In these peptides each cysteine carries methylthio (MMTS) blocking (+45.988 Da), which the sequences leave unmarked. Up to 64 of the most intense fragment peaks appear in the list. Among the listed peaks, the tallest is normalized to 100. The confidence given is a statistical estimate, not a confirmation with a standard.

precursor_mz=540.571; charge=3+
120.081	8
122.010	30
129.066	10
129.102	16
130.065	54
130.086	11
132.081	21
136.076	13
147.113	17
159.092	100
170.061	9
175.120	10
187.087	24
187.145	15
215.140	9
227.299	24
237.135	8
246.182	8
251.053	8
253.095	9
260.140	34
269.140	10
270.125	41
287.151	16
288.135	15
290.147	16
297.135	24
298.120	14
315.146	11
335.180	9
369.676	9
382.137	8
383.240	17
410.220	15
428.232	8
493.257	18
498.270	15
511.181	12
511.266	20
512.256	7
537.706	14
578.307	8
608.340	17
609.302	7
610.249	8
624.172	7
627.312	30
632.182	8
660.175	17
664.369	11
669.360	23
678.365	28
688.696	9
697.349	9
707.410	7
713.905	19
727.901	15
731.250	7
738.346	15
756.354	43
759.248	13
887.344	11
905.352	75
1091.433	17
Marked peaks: {"y1": 147.11, "y2": 246.18, "y3": 383.24, "y4": 498.27, "y5": 627.31, "y6": 756.35, "y7": 905.35, "y8": 1091.43, "b2": 315.15, "b3": 428.23, "y1-H2O": 129.10, "y1-NH3": 130.09, "y5-H2O": 609.30, "y6-H2O": 738.35, "y6-H2O^2+": 369.68, "y7-H2O": 887.34, "y8-NH3^2+": 537.71, "b2-H2O": 297.14, "b2-NH3": 298.12, "b3-H2O": 410.22, "b4-H2O": 511.27, "b4-NH3": 512.26, "b5-H2O": 697.35, "a2": 287.15, "int LT-CO": 187.15, "int LT": 215.14, "int HV": 237.14, "int DH": 253.10, "int TW-CO": 260.14, "int TW-H2O": 270.13, "int TW": 288.14, "int EDH": 382.14, "int EEDH": 511.18, "Imm-W": 159.09}
Candidate: QWLTWCEEDHVK (99%)
Modifications: only the fixed ones
Molecular formula: C72H102N18O21S2
Calculated monoisotopic mass: 1618.6908 Da
Share of listed intensity explained: 60%
Backbone bonds with an ion: 10 of 11
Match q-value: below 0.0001
Measured neutral mass: 1618.691 Da

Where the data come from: Taxon: Arabidopsis thaliana. Cleaved with trypsin. Fragmentation was carried out by HCD, with Orbitrap Exploris 480 as the instrument.